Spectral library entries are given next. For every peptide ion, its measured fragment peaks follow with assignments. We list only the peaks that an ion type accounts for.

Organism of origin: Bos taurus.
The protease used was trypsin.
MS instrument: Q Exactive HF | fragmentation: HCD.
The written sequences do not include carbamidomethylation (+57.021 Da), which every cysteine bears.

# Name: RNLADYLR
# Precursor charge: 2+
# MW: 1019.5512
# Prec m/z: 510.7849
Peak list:
[112.0866, 10] R-NH3 immonium
[136.0761, 42] Y immonium
[158.0925, 19] y1-NH3
[175.1192, 100] y1
[451.2655, 37] y3
[502.2672, 48] precursor-NH3++
[553.2704, 15] b5-NH3
[570.2977, 61] b5
[733.3533, 21] b6
[818.4482, 12] a7
[846.4426, 12] b7
[864.4579, 20] y7
Certainty: secure